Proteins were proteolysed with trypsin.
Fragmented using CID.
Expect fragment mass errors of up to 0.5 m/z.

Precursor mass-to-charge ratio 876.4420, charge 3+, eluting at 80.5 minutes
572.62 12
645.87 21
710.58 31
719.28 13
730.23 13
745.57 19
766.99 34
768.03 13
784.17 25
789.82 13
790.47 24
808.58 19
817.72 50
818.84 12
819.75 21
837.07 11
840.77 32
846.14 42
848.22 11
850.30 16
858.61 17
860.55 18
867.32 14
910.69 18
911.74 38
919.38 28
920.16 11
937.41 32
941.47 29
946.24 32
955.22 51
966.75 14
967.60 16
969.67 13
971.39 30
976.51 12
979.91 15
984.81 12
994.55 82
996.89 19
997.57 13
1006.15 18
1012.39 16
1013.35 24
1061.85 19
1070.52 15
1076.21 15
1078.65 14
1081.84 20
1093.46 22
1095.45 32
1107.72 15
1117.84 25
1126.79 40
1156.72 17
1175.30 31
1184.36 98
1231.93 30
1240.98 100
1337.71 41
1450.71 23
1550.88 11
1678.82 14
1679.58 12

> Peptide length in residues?
It has 24 residues.

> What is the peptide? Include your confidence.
{"VLHANDSIVEVLELTGFADDLDLE": "confident"}

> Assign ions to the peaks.
719.28 [y6+] | 790.47 [y7+] | 937.41 [y8+] | 994.55 [y9+] | 1095.45 [y10+] | 1337.71 [y12+] | 1450.71 [y13+] | 1678.82 [y15+] | 850.30 [b8+] | 1078.65 [b10+] | 645.87 [b12++] | 710.58 [b13++] | 766.99 [b14++] | 817.72 [b15++] | 846.14 [b16++] | 955.22 [b18++] | 1070.52 [b20++] | 1126.79 [b21++] | 1184.36 [b22++] | 1240.98 [b23++] | 976.51 [y9-H2O+] | 808.58 [b15-H2O++] | 837.07 [b16-H2O++] | 910.69 [b17-H2O++] | 1117.84 [b21-H2O++] | 1175.30 [b22-H2O++] | 919.38 [y8-H2O+ or b17++]

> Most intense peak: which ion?
m/z 1240.98: b23++, the first 23 residues (VLHANDSIVEVLELTGFADDLDL), charge 2+.